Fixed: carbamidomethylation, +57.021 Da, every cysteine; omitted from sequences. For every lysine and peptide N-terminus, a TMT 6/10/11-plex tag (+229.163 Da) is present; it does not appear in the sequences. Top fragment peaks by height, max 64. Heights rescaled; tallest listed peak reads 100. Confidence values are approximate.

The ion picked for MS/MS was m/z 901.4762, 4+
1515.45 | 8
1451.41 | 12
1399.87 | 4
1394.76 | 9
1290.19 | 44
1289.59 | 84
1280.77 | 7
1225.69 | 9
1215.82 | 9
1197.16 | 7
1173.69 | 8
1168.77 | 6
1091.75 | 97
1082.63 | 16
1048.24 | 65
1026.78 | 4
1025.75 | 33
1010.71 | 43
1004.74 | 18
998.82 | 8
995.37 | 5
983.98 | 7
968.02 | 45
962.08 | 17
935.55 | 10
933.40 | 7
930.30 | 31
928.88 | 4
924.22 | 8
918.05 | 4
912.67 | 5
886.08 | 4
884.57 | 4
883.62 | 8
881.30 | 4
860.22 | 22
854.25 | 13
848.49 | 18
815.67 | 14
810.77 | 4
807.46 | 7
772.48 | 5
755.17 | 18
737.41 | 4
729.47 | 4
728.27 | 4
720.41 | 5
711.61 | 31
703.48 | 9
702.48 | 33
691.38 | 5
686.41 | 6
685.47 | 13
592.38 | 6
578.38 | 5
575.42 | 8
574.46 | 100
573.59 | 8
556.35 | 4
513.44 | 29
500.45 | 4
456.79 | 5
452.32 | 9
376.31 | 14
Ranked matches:
1. GAAAADLLSSSPESQHGGTQSPGGGQPLLQPTK 0.99
Mods: only the fixed ones
Theoretical neutral mass: 3601.8742 Da
Error: +0.4 ppm
Backbone bonds with an ion: 17 of 32
Protein: Tyrosine-protein phosphatase non-receptor type 23 (PTPN23, Q9H3S7)
Species: Homo sapiens
Residues whose order the peaks leave open: G1-A4, A5-L7, P12-E13, S14-Q15, H16-T19, P22-G23, P27-L28, P31-T32
Identified fragments: y1 (376.31), b4 (500.45), y7 2+ (513.44), y3-H2O (556.35), y3 (574.46), y3 M+1 (575.42), y4-NH3 (685.47), y4 (702.48), y4 M+1 (703.48), y12 2+ (711.61), y13 2+ (755.17), y5 (815.67), b8 (912.67), y26 3+ (935.55), b19 2+ (983.98), y18 2+ (995.37), y7 (1025.75), y7 M+1 (1026.78), b20 2+ (1048.24), b21-H2O 2+ or y31 3+ (1082.63), b21 2+ (1091.75), b23 2+ (1168.77), b11 (1173.69), b24 2+ (1197.16), y22 2+ (1215.82), b25 2+ (1225.69), b26-H2O 2+ (1280.77), b26 2+ (1289.59), b28 2+ (1394.76), b13 (1399.87), b29 2+ (1451.41), b30 2+ (1515.45)

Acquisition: Sample: Homo sapiens. Sample conditions: run type: fraction series; strain: Jurkat; material: cells; health: T-cell acute lymphoblastic leukemia cell line; time: 4 hours; tmt channels: vehicle (DMSO) x3, ALV1 1 µM, ALV2 1 µM; fraction: 24. Digestion: trypsin. Spectra were recorded on Orbitrap Fusion Lumos using CID fragmentation. Fragment m/z values are accurate only to about 0.5.